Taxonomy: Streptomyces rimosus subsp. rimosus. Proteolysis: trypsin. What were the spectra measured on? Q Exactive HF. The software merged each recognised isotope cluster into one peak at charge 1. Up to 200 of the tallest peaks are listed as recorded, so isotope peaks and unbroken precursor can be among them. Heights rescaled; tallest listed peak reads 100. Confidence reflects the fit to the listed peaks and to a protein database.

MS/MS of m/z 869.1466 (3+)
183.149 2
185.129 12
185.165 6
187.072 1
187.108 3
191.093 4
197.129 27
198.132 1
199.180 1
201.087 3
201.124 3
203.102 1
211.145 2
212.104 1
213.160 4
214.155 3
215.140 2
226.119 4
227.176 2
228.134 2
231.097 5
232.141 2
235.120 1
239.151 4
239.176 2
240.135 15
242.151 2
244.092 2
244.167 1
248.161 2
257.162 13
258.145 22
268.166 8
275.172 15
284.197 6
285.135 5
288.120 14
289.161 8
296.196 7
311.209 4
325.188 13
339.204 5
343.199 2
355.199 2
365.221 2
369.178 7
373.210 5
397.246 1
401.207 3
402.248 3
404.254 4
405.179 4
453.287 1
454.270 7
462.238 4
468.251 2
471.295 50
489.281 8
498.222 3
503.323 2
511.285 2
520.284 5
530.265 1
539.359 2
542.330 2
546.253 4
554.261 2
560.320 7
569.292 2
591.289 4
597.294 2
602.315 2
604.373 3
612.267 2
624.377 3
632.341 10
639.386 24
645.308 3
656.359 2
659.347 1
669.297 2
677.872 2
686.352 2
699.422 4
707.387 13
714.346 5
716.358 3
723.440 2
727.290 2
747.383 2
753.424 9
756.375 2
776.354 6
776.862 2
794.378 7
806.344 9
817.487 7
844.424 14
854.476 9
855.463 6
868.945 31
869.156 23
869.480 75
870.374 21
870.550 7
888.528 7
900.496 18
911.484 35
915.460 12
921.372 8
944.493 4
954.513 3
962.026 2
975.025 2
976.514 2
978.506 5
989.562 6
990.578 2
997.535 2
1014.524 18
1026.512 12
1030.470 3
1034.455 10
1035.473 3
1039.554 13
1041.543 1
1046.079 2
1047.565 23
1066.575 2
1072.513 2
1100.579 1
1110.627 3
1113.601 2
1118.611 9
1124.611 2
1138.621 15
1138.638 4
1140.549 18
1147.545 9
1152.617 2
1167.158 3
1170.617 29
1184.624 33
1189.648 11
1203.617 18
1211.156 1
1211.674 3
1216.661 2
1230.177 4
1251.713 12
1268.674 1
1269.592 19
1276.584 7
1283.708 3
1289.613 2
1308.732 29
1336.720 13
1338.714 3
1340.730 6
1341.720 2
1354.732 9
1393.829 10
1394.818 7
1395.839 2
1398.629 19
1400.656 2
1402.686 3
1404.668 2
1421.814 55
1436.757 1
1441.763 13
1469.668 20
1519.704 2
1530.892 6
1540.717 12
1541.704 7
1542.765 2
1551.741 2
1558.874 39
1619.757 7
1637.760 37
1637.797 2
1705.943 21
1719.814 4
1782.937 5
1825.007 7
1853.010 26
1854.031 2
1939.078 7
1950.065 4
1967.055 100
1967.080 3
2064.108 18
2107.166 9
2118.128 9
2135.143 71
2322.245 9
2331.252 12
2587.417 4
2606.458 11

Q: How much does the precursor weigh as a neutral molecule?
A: The m/z less the proton mass (1.00728), all multiplied by 3, is 2604.418 Da.

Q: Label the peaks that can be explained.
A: y2 +QK 275.172, y4 +PV 471.295, y5 +A 542.330, y6 +P 639.386, y7 +N 753.424, y8 +F 900.496, y9 +F 1047.565, y10 +H 1184.624, y12 +GI 1354.732, y12++ 677.872, y21 2322.245, y22++ +V 1211.156, b2 +LA 185.129, b3 +V 284.197, b7 699.422, b10 +PDQ 1039.554, b10++ 520.284, b11 +V 1138.621, b12 +I 1251.713, b13 +G 1308.732, b14 +I 1421.814, b15 +H 1558.874, b16 +F 1705.943, b17 +F 1853.010, b18 +N 1967.055, b19 +P 2064.108, b20 +A 2135.143, b22 +PV 2331.252, b23++ +Q 1230.177, y2-H2O 257.162, y2-NH3 258.145, y4-H2O 453.287, y4-NH3 454.270, y19-H2O++ 1066.575, y21-H2O++ 1152.617, b18-H2O++ 975.025, b20-NH3 2118.128, a11 1110.627, a14 1393.829, a17 1825.007, internal VI-CO 185.165, internal PV 197.129, internal NP 212.104, internal VI 213.160, internal QV 228.134, internal AVA 242.151, internal DQ 244.092, internal APV 268.166, internal HF 285.135, internal PVQ 325.188, internal AVAT 343.199, internal PAPV 365.221, internal PV isotope 198.132

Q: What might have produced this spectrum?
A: LAVATSRPDQVIGIHFFNPAPVQK (secure, 99%)

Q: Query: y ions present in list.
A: y2, y4, y5, y6, y7, y8, y9, y10, y12, y21 and y22.